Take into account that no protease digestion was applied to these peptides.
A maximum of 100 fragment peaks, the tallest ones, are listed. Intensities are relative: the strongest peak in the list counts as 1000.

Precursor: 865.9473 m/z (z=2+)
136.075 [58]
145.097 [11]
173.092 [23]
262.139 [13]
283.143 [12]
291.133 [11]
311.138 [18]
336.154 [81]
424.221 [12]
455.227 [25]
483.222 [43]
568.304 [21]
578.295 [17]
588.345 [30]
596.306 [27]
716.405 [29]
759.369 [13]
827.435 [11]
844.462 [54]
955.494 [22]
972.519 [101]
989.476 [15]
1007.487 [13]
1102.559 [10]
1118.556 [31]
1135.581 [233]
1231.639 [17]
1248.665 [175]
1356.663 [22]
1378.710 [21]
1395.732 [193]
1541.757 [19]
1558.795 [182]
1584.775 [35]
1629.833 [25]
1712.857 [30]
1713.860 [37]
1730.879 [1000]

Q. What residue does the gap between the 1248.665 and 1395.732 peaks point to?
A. gap=147.067; residue=phenylalanine (F); residue mass=147.068

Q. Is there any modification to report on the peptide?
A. No, there is none to report.

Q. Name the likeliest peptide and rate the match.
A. TAYFLYQQQGRLDK
Estimated confidence: firm, 99%
Not ruled out: none found

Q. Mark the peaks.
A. 136.075 -> immonium Y, 145.097 -> a(2), 173.092 -> b(2), 262.139 -> y(2), 283.143 -> internal YF-CO, 311.138 -> internal YF, 336.154 -> b(3), 424.221 -> internal YFL, 455.227 -> a(4), 483.222 -> b(4), 578.295 -> b(5)-H2O, 588.345 -> y(5), 596.306 -> b(5), 716.405 -> y(6), 759.369 -> b(6), 827.435 -> y(7)-NH3, 844.462 -> y(7), 955.494 -> y(8)-NH3, 972.519 -> y(8), 1118.556 -> y(9)-NH3, 1135.581 -> y(9), 1231.639 -> y(10)-NH3, 1248.665 -> y(10), 1356.663 -> b(11), 1378.710 -> y(11)-NH3, 1395.732 -> y(11), 1541.757 -> y(12)-NH3, 1558.795 -> y(12), 1584.775 -> b(13), 1629.833 -> y(13), 1730.879 -> prec

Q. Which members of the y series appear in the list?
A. y2, y5, y6, y7, y8, y9, y10, y11, y12 and y13.

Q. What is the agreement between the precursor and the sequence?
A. Compared with the calculated m/z (865.9467), the error amounts to +0.7 ppm.

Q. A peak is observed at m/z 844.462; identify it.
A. Peak at m/z 844.462, assigned y(7): the last 7 residues (QQGRLDK), charge 1+.